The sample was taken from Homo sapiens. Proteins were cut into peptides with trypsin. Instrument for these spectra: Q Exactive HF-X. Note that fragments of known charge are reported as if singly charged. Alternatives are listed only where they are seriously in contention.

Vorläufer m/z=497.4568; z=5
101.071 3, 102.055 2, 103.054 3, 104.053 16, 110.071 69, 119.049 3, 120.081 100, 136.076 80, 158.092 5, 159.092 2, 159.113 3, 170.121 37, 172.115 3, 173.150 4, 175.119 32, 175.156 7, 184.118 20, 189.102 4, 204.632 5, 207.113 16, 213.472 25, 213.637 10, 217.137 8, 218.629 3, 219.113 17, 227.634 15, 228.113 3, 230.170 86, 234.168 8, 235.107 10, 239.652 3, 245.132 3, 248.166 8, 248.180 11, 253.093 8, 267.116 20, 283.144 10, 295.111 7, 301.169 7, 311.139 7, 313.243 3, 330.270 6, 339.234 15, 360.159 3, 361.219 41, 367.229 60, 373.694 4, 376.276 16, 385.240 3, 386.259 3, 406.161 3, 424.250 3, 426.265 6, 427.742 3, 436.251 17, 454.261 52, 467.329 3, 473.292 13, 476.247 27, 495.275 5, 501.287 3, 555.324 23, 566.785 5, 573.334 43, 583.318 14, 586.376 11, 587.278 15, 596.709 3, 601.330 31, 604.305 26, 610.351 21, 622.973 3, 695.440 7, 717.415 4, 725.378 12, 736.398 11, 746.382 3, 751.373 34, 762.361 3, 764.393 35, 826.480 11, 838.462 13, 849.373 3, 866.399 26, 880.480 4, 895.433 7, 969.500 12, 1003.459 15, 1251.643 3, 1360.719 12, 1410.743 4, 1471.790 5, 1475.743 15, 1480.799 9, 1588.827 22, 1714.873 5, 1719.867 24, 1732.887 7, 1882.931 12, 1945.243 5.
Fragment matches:
- 175.12: y1
- 361.22: y3
- 476.25: y4
- 604.31: y5
- 751.37: y6
- 866.40: y7
- 1003.46: y8
- 1360.72: y9
- 1475.74: y10
- 1588.83: y11
- 1719.87: y12
- 1882.93: y13
- 367.23: b1
- 184.12: b1(2+)
- 454.26: b2
- 227.63: b2(2+)
- 601.33: b3
- 301.17: b3(2+)
- 764.39: b4
- 895.43: b5
- 1480.80: b8
- 1732.89: b10
- 158.09: y1-NH3
- 587.28: y5-NH3
- 849.37: y7-NH3
- 436.25: b2-H2O
- 218.63: b2-H2O(2+)
- 583.32: b3-H2O
- 746.38: b4-H2O
- 373.69: b4-H2O(2+)
- 1714.87: b10-H2O
- 339.23: a1
- 426.27: a2
- 573.33: a3
- 736.40: a4
- 207.11: SF-CO internal
- 217.14: ML-CO internal
- 235.11: SF internal
- 245.13: ML internal
- 253.09: HD internal
- 267.12: YM-CO internal
- 283.14: FY-CO internal
- 295.11: YM internal
- 311.14: FY internal
- 360.16: MLD internal
- 473.29: DK(tmt) internal
- 586.38: LDK(tmt) internal
- 610.35: DK(tmt)H internal
- 717.42: MLDK(tmt) internal
- 725.38: DK(tmt)HD internal
- 101.07: immonium Q
- 104.05: immonium M
- 110.07: immonium H
- 120.08: immonium F
- 136.08: immonium Y
- 230.17: intact tag
What it could be: {"(tmt)-HSFYMLDK(tmt)HDFQDSVR": "99%"}
Chemical formula: C106[13C]8H169N27[15N]2O31S; Mass error: +0.3 ppm; Matched intensity: 79%; Cleavages seen: 14 of 15; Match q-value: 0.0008; Taxon: Homo sapiens; Observed mass: 2482.248 Da